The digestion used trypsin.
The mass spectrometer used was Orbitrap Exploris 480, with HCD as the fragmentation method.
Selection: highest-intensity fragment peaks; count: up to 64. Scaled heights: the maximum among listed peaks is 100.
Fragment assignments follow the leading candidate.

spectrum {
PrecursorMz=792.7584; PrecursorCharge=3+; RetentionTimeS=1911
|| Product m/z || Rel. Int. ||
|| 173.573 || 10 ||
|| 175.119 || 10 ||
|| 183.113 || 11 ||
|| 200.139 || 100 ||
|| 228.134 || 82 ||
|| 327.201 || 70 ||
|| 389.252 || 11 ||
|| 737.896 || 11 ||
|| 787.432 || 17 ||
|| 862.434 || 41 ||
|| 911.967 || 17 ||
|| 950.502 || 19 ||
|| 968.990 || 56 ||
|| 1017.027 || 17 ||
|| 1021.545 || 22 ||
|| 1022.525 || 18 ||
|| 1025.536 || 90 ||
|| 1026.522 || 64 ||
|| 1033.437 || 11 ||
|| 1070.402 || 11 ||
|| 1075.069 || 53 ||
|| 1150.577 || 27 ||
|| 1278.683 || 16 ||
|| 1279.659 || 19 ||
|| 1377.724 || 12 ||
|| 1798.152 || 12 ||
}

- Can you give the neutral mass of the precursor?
  2375.253 Da [(m/z − 1.00728) × 3].

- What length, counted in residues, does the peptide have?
  It contains 22 residues.

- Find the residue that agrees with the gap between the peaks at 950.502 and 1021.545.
  The separation is 71.043, consistent with alanine (A) at residue mass 71.037.

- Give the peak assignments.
  175.12 y1, 389.25 y3, 787.43 y7, 950.50 y8, 1021.55 y9, 1150.58 y10, 1278.68 y11, 1377.72 y12, 862.43 y16++, 911.97 y17++, 968.99 y18++, 1025.54 y19++, 1075.07 y20++, 228.13 b2, 327.20 b3, 1017.03 y19-NH3++, 200.14 a2

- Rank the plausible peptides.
  NLVLNVGDSSVKEAYNNAVTIR - 99%

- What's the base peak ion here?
  That's a2 at m/z 200.139, in other words the first 2 residues (NL), charge 1+, minus CO.